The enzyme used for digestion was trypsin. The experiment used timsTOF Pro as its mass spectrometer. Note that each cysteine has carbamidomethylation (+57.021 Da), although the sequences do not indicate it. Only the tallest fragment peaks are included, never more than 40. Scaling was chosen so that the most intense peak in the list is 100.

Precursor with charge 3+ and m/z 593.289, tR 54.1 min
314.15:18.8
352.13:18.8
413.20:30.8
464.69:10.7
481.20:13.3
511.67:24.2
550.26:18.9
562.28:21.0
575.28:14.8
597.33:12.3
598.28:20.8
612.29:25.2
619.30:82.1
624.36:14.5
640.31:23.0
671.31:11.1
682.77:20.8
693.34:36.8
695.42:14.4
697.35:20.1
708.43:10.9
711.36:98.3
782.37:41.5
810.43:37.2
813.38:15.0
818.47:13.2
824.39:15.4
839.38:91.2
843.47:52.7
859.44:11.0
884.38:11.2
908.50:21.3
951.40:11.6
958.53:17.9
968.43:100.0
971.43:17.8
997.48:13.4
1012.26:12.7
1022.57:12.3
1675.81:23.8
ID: IANPTDVVEGYGDVSNK
Est. probability: 0.90
Modifications: none
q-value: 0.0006
Neutral mass: 1776.845 Da
Assignments: internal-PTDV = 413.20, y5 = 562.28, y11-NH3++ = 575.28, b6 = 612.29, y6 = 619.30, b7-H2O = 693.34, b7 = 711.36, y7 = 782.37, b8 = 810.43, y16-NH3++ = 824.39, y8 = 839.38, y9-NH3 = 951.40, y9 = 968.43